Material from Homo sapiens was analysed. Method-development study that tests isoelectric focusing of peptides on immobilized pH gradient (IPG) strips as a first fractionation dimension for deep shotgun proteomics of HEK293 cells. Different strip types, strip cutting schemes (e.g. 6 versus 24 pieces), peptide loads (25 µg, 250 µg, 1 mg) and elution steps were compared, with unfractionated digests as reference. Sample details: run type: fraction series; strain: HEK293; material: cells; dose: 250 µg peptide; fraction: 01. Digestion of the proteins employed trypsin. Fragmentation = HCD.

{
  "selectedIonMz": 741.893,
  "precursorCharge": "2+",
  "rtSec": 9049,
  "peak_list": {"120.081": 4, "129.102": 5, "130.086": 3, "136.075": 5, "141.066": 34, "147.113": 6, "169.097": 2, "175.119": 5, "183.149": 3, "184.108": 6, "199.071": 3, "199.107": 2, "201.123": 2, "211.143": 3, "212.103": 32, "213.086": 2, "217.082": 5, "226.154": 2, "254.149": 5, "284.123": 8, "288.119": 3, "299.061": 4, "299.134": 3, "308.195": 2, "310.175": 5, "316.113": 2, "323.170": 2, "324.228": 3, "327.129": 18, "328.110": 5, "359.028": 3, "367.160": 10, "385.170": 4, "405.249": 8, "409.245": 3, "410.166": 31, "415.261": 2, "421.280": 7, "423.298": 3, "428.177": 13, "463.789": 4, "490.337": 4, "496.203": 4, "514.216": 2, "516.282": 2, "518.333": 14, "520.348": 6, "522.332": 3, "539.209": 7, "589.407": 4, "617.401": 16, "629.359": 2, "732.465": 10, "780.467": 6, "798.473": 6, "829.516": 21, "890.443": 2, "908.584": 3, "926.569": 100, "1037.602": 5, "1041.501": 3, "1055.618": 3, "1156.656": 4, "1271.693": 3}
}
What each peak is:
y1: 147.11
y2: 310.18
y3: 409.25
y4: 522.33
y6: 732.47
y7: 829.52
y7++: 415.26
y8: 926.57
y8++: 463.79
y9: 1055.62
y10: 1156.66
y11: 1271.69
b1: 141.07
b2: 212.10
b3: 327.13
b4: 428.18
y1-H2O: 129.10
y1-NH3: 130.09
y9-H2O: 1037.60
b4-H2O: 410.17
b5-H2O: 539.21
a2: 184.11
a3: 299.13
internal PL-CO: 183.15
internal DT-H2O: 199.07
internal PL: 211.14
internal DT: 217.08
internal ADT: 288.12
internal PPL: 308.20
internal PLL: 324.23
internal PPPL: 405.25
internal PPLL: 421.28
internal PLLV: 423.30
internal PPPLL: 518.33
internal PPLLV: 520.35
internal PPPLLV: 617.40
immonium Y: 136.08
Best match: [Carbamyl]-PADTEPPPLLVYK, probability 99%
Modifications: carbamylation on the N-terminus; Elemental formula: C69H107N15O21; Bond coverage: 11 of 12; Measured neutral mass: 1481.771 Da; Residues whose order the peaks leave open: P8-L9